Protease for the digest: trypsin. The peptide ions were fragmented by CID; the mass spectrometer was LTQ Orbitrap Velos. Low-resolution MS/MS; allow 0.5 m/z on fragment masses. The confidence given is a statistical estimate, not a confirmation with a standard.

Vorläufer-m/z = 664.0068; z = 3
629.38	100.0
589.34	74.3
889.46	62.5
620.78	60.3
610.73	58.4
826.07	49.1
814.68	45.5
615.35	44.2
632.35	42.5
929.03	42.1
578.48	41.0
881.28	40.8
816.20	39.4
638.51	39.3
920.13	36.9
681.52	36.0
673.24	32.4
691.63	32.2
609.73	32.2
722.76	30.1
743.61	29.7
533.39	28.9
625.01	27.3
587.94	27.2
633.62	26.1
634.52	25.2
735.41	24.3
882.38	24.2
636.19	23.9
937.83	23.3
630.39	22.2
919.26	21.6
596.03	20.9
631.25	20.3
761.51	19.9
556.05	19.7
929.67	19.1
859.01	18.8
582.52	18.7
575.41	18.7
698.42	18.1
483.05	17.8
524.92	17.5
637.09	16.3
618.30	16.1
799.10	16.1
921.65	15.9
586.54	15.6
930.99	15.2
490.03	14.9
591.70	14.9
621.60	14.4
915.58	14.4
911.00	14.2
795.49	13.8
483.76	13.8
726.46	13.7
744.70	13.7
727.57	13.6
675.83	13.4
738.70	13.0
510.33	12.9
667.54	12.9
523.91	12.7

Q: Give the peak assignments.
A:
b5 610.73
y5 629.38
y5 isotope 630.39
b12++ 681.52
y6 743.61
y6 isotope 744.70
y7 814.68
y15++ 889.46

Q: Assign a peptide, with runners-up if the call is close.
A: LVQIRHDGEQANPEEVR, probability 0.95

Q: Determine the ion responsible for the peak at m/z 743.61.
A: The ion at m/z 743.61 is y6, corresponding to the last 6 residues (NPEEVR), charge 1+.

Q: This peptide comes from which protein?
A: Uncharacterized protein (JK351_12055, A0A8T5C3K6), residues 35 to 51; the same sequence is also encoded elsewhere (other genes: 1).

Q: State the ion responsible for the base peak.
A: m/z 629.38 = y5; the last 5 residues (PEEVR), charge 1+.